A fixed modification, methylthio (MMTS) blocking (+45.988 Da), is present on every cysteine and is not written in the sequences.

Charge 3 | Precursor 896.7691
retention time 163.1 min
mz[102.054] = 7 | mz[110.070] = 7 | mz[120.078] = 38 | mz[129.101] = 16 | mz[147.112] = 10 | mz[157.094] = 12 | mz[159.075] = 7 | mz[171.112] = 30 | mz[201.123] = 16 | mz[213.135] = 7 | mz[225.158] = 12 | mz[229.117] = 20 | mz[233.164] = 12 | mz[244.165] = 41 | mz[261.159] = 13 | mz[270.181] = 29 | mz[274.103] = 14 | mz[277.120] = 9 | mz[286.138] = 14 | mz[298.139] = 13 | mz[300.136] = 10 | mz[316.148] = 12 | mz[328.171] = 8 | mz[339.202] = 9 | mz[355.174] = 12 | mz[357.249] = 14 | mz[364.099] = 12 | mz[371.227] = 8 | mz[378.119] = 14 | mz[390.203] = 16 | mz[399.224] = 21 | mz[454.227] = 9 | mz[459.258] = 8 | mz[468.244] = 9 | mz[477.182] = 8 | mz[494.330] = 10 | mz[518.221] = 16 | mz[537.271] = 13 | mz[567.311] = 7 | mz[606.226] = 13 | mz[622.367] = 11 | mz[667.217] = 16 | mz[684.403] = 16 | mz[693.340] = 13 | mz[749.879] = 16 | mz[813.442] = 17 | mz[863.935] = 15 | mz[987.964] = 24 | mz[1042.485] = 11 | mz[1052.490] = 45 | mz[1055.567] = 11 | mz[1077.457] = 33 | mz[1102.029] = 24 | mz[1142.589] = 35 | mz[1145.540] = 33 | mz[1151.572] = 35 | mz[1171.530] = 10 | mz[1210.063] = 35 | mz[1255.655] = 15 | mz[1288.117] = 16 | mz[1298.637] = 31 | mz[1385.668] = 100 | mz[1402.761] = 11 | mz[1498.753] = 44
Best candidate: IGVESVECVDIISFDDDALQHLPK, probability 0.99
Calculated monoisotopic mass: 2687.2823 Da
Cleavages seen: 17 of 23
Protein match: Ubiquitin carboxyl-terminal hydrolase (HPBE_LOCUS12333, A0A3P8CUZ9)
Position in protein: 23-46
Species: Heligmosomoides polygyrus
Order not shown by the fragments: C8-V9, D15-L19, Q20-H21
Peak labels: 1385.67 = y12, 1052.49 = y18^2, 1498.75 = y13, 244.17 = y2, 120.08 = imm F, 1151.57 = y10, 1210.06 = y21^2, 1145.54 = y20^2, 1077.46 = b10, 1298.64 = y11, 171.11 = b2, 270.18 = b3, 987.96 = y17^2, 1102.03 = y19^2, 399.22 = b4, 229.12 = internal-VE, 1288.12 = y23^2, 129.10 = y1-H2O, 201.12 = internal-IS, 749.88 = y13^2, 863.94 = y15^2, 286.14 = internal-GVE, 357.25 = y3, 693.34 = y12^2, 298.14 = internal-VES-H2O, 316.15 = internal-VES, 364.10 = internal-CVD, 622.37 = y5, 147.11 = y1, 468.24 = b5-H2O, 371.23 = a4, 477.18 = internal-VECV, 110.07 = imm H, 567.31 = b6-H2O, 102.05 = imm E

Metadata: Sampled organism(s): Heligmosomoides polygyrus bakeri. Recorded for this sample: material: excretory-secretory products; time: L4 stage (6 days post infection). The protease here was trypsin. The instrument was LTQ Orbitrap Elite.